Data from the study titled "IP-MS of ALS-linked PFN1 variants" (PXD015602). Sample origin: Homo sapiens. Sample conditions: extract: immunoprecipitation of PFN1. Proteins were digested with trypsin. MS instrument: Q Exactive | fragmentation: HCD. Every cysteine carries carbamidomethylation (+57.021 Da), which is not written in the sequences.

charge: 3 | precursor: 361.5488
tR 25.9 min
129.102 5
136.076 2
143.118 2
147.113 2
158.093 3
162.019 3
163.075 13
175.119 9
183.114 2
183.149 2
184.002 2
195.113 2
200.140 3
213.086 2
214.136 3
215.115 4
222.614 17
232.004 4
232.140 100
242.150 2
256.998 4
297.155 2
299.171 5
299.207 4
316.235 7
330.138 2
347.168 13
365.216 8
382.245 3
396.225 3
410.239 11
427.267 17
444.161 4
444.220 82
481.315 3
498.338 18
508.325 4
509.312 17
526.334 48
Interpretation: KGIQVLPDGR, firm
Mods: none; Elemental formula: C47H83N15O14; Calculated monoisotopic mass: 1081.6244 Da; Mass error: +0.2 ppm; Source protein: CCR4-NOT transcription complex subunit 2 (CNOT2, Q9NZN8); Taxon: Homo sapiens; Neutral mass: 1081.625 Da; Residues whose order the peaks leave open: K1-I3
Peak labels: 175.119 is y1, 232.140 is y2, 347.168 is y3, 444.220 is y4, 222.614 is y4^2, 299.207 is b3, 427.267 is b4, 214.136 is b4^2, 526.334 is b5, 158.093 is y1-17, 215.115 is y2-17, 330.138 is y3-17, 410.239 is b4-17, 508.325 is b5-18, 509.312 is b5-17, 498.338 is a5, 213.086 is internal PD, 242.150 is internal IQ, 299.171 is internal GIQ